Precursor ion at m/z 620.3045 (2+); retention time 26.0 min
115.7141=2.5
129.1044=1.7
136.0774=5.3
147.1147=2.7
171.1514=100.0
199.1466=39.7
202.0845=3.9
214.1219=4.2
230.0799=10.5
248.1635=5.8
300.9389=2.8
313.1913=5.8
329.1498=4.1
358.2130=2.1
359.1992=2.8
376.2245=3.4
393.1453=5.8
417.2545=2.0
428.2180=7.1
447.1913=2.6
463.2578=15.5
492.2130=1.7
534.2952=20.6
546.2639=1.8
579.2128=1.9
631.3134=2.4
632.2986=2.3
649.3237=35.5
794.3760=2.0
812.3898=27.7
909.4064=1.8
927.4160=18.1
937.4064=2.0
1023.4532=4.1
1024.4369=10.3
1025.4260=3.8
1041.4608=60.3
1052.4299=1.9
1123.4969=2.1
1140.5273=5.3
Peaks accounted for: y1 (147.1147); y2 (248.1635); y3 (376.2245); y4 (463.2578); y5 (534.2952); y6 (649.3237); y7 (812.3898); y8 (927.4160); y9 (1041.4608); y10 (1140.5273); b2 (199.1466); b3 (313.1913); b4 (428.2180); y1-H2O (129.1044); y3-H2O (358.2130); y3-NH3 (359.1992); y6-H2O (631.3134); y6-NH3 (632.2986); y7-H2O (794.3760); y8-H2O (909.4064); y9-H2O (1023.4532); y9-NH3 (1024.4369); y10-NH3 (1123.4969); a2 (171.1514); ND-CO internal (202.0845); VN internal (214.1219); ND internal (230.0799); VND internal (329.1498); NDY internal (393.1453); VNDY internal (492.2130); imm(Y) (136.0774)
Matches:
* VVNDYN[Deamidated]ASQTK | 99%
PTMs: deamidation on N6
Theoretical neutral mass: 1238.5779 Da
Precursor error: +13.3 ppm
Cleavages seen: 10 of 10
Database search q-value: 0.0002

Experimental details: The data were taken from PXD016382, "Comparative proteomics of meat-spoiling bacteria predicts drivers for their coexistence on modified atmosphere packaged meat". The sample: material: bacterial cells; medium: meat simulation medium; time: exponential growth phase. Protease used: trypsin. Tandem mass spectra were obtained on Q Exactive HF-X by means of HCD fragmentation.